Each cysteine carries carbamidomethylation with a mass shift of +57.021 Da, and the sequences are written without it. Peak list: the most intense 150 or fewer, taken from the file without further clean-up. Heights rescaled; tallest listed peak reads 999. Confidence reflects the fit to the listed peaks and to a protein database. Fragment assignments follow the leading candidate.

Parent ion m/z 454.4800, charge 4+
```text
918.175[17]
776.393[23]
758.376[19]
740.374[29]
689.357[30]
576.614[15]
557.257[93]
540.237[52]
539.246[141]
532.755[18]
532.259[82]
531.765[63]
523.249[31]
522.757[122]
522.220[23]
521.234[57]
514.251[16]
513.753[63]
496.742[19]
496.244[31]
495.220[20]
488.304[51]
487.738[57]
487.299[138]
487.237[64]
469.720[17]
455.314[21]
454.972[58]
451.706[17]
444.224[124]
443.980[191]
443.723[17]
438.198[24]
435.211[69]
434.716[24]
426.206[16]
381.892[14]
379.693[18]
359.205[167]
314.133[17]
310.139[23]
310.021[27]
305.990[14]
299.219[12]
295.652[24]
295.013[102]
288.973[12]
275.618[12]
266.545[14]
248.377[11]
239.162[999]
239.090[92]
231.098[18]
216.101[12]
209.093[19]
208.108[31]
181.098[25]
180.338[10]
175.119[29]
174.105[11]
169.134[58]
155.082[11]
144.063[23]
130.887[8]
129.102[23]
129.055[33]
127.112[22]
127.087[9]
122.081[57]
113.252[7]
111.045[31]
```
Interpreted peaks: {"175.119": "y(1)", "208.108": "b(2)-H2O", "209.093": "b(2)-NH3", "310.139": "b(3)-NH3", "359.205": "y(3)", "379.693": "y(7)-H2O 2+", "438.198": "b(4)-H2O", "443.723": "y(8)-H2O 2+", "487.237": "y(9)-H2O 2+", "487.299": "y(4)", "487.738": "y(9)-H2O 2+ iso1", "488.304": "y(4) iso1", "496.244": "y(9) 2+", "496.742": "y(9) 2+ iso1", "522.757": "y(10)-H2O 2+", "523.249": "y(10)-NH3 2+", "531.765": "y(10) 2+", "539.246": "b(5)-H2O", "557.257": "b(5)", "689.357": "y(6)", "758.376": "y(7)-H2O", "776.393": "y(7)"}
Possible sequences:
1. QPTETPVASQSSDKPSR | 99%
Modified residues: none
Calculated monoisotopic mass: 1813.8806 Da
Species: Homo sapiens
Precursor neutral mass: 1813.891 Da

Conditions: Species sampled: Homo sapiens. Proteins were cut into peptides with trypsin. Dissociation method: HCD.